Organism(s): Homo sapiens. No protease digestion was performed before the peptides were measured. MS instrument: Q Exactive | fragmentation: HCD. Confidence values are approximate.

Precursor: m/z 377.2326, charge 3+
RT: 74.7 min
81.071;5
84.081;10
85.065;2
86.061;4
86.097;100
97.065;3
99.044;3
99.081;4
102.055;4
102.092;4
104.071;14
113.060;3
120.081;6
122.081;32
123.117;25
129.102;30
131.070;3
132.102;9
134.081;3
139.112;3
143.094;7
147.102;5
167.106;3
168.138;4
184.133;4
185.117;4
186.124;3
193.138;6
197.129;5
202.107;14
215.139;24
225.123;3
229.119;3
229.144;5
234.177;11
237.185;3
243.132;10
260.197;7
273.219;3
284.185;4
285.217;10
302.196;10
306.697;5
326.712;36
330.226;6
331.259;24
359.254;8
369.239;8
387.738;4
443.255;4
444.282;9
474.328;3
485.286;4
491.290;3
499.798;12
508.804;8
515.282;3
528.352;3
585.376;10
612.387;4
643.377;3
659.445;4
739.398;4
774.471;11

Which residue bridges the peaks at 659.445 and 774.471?
The two peaks differ by 115.026; this matches aspartate (D), residue mass 115.027.

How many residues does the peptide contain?
10 residues long.

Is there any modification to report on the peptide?
No modifications to list.

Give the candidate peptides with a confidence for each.
IELDGKTIKL - high, 99%

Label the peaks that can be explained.
mz,ion
84.081,Imm-K-NH3
86.097,Imm-L/I
102.055,Imm-E
132.102,y1
215.139,a2
225.123,b2-H2O
243.132,b2
260.197,y2
330.226,y6++
387.738,y7++
444.282,y8++
474.328,y4
491.290,b9-NH3++
499.798,b9++
508.804,y9++
659.445,y6
739.398,b7-H2O
774.471,y7

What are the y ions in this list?
y1, y2, y4, y6, y7, y8 and y9.

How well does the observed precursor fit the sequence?
Referenced to the computed m/z of 377.2324, the error is +0.5 ppm.